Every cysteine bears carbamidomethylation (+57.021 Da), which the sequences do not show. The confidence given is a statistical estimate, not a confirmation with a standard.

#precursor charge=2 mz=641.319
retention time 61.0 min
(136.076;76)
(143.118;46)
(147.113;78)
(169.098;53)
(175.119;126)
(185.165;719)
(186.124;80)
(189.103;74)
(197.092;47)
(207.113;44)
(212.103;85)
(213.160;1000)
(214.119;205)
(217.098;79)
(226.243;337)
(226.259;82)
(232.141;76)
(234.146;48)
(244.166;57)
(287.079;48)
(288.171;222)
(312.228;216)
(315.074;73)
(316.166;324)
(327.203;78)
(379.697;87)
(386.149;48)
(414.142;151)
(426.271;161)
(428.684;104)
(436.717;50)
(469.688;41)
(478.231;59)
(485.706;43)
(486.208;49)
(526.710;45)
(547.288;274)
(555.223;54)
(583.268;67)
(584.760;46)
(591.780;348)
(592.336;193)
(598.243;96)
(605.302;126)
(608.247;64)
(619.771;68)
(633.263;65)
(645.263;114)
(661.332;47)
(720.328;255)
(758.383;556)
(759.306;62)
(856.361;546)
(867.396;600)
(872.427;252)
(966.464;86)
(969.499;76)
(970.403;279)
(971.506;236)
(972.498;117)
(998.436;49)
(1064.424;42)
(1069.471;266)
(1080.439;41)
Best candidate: VLVNPNPS(ph)FSK [60%]; else VLVNPNPSFS(ph)K [35%]
Same sequence; the site is what is uncertain.
Labelled peaks under the best match: 147.113 [y1], 185.165 [a2], 186.124 [int VN-CO], 212.103 [int NP], 213.160 [b2], 214.119 [int VN], 234.146 [y2], 287.079 [int S(ph)F-CO], 312.228 [b3], 315.074 [int S(ph)F], 327.203 [int LVN], 379.697 [y7-H3PO4²⁺], 426.271 [b4], 428.684 [y7²⁺], 436.717 [y8-H3PO4²⁺], 485.706 [y8²⁺], 486.208 [y8²⁺ 13C], 547.288 [y5-H3PO4], 583.268 [y10-NH3²⁺], 591.780 [y10²⁺], 645.263 [y5], 661.332 [y6-H3PO4], 758.383 [y7-H3PO4], 759.306 [y6], 856.361 [y7], 872.427 [y8-H3PO4], 970.403 [y8], 1069.471 [y9]

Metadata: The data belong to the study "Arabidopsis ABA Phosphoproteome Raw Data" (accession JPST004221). The sample is from Arabidopsis thaliana. Sample conditions: strain: Col-0; genotype: wild type; material: shoot; treatment: abscisic acid (ABA); dose: 50 µM; time: 90 min; extract: phosphopeptide enrichment (HAMMOC). Enzymatic digestion was performed using trypsin. Instrument: Q Exactive (fragmentation by HCD).